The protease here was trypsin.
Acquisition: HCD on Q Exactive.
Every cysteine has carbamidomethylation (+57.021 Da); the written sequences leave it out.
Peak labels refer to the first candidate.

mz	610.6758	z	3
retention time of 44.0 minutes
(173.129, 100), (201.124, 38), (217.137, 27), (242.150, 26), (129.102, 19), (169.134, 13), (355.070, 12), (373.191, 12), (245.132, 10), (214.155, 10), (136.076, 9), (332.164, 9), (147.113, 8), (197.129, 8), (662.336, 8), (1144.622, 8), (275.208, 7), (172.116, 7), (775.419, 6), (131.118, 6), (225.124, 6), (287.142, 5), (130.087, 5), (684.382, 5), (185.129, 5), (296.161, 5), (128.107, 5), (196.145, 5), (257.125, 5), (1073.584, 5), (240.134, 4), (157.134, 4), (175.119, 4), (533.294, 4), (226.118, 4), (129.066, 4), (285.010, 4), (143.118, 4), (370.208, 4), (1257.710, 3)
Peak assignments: 129.102 [y1-H2O], 130.087 [y1-NH3], 147.113 [y1], 157.134 [IA-CO internal], 173.129 [a2], 185.129 [IA internal], 201.124 [b2], 214.155 [LQ-CO internal], 217.137 [LM-CO internal], 242.150 [LQ internal], 245.132 [LM internal], 257.125 [AAN internal], 275.208 [y2], 332.164 [b3], 370.208 [IAAN internal], 373.191 [MLQ internal], 533.294 [y4], 662.336 [y5], 684.382 [y12-H2O(2+)], 775.419 [y6], 1073.584 [y9], 1144.622 [y10], 1257.710 [y11]
Plausible peptides:
  SLMLQIAANLIEEEKK | 0.99
Mods: none; Formula: C80H140N20O26S; Monoisotopic mass: 1828.9968 Da; Error: +4.8 ppm; Share of listed intensity explained: 76%; Bond coverage: 10 of 15; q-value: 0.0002; Precursor neutral mass: 1829.006 Da; Order taken from the database: S1-L2, L4-Q5, A8-L10